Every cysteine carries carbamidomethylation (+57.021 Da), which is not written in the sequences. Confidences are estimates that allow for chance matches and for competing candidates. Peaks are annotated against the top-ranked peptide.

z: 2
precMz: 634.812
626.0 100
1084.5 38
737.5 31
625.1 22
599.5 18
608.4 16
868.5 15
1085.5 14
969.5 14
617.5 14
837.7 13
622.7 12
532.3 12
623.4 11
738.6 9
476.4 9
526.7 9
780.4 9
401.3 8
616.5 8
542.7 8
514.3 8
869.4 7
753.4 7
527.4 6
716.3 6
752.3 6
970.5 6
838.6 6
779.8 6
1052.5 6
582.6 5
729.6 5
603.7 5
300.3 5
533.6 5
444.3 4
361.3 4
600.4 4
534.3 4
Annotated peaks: 361.3 (y_3 +TIK); 476.4 (y_4 +D); 623.4 (y_5 +F); 737.5 (y_6 +N); 868.5 (y_7 +M); 969.5 (y_8 +T); 1084.5 (y_9 +D); 599.5 (y_10^2+ +L); 300.3 (b_3 +ALD); 401.3 (b_4 +T); 532.3 (b_5 +M); 514.3 (b_5-H2O); 626.0 (prec-H2O^2+); 738.6 (y_6 13C); 869.4 (y_7 13C); 970.5 (y_8 13C); 1085.5 (y_9 13C)
Top candidate: ALDTMNFDTIK (0.99)
Mods: none
Chemical formula: C55H89N13O19S
Calculated monoisotopic mass: 1267.6118 Da
Matched intensity: 63%
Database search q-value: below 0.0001
Measured neutral mass: 1267.609 Da
Order not fixed by the main ion series: T9-K11

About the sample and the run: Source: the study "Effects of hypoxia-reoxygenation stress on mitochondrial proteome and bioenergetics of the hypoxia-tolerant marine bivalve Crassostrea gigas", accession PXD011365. The biological material was derived from Magallana gigas. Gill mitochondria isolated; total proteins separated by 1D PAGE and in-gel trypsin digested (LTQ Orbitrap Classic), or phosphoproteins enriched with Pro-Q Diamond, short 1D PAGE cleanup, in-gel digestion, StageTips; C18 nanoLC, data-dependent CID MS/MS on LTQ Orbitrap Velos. Recorded for this sample: material: gill mitochondria; extract: phosphoprotein-enriched mitochondrial proteins. Digestion of the proteins employed trypsin. Fragment masses are of low resolution, good to about 0.5 m/z.